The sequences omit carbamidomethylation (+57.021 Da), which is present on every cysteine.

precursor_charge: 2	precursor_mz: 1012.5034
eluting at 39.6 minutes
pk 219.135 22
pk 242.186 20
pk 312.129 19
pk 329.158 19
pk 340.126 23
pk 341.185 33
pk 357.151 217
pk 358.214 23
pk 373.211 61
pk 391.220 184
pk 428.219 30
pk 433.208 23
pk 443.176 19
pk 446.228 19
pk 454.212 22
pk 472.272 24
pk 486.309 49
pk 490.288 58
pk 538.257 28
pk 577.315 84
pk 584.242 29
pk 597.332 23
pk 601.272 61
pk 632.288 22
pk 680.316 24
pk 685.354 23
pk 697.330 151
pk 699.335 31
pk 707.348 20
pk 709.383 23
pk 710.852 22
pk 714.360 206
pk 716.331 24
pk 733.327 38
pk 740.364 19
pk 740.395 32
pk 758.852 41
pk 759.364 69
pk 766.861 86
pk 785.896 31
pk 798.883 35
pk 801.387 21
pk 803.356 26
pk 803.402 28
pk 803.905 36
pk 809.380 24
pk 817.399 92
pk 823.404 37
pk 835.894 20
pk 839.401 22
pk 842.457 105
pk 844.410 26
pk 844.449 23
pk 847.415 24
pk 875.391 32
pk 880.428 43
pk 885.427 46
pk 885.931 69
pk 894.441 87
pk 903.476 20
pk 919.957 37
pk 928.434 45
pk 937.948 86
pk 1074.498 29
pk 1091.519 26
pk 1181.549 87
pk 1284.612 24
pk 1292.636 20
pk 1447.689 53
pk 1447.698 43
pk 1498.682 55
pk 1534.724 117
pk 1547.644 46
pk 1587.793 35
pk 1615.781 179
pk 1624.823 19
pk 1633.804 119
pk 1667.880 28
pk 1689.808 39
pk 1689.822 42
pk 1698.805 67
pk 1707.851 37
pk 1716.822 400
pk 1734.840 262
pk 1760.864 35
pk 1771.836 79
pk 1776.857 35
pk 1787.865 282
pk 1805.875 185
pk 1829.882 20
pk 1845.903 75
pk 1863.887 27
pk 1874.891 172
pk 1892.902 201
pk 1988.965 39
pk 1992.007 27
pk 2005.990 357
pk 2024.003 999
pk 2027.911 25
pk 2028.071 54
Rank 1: NAGNPFLKPEESYSVTASL
Posterior probability: 99%
Other possibilities: none found
Error: +1.2 ppm
Explained intensity: 67%
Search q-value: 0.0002
Species: Caulobacter vibrioides
Precursor neutral mass: 2022.992 Da
Stretches of unproven order: N1-A2, G3-N4, P9-S12
Fragment annotation: y2 = 219.14, LK internal = 242.19, a4 = 329.16, b4-17 = 340.13, b4 = 357.15, PFL internal = 358.21, y4-18 = 373.21, y4 = 391.22, PEES internal = 443.18, b5 = 454.21, y5-18 = 472.27, PFLK internal = 486.31, y5 = 490.29, y6 = 577.32, b6-17 = 584.24, b6 = 601.27, b7-17 = 697.33, b7 = 714.36, y7 = 740.40, b14-18^2+ = 758.85, b14-17^2+ = 759.36, y14^2+ = 785.90, b15^2+ = 817.40, b8 = 842.46, b17-18^2+ = 894.44, y17^2+ = 919.96, b18-18^2+ = 937.95, b12 = 1284.61, y12-18 = 1292.64, b13 = 1447.69, b14 = 1534.72, b15-18 = 1615.78, b15 = 1633.80, y15 = 1667.88, b16-18 = 1716.82, b16 = 1734.84, b17-18 = 1787.87, b17 = 1805.88, b18-18 = 1874.89, b18 = 1892.90, parent = 2024.00

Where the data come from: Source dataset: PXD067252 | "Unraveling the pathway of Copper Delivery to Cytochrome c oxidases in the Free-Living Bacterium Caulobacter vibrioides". Species sampled: Caulobacter vibrioides NA1000. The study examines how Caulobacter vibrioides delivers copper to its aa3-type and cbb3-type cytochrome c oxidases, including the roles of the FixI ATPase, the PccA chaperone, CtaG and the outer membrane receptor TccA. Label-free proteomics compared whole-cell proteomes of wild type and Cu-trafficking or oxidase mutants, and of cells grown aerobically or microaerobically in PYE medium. Conditions of this sample: strain: NA1000; material: whole cells. The proteins had been digested by trypsin. Source instrument: timsTOF Pro.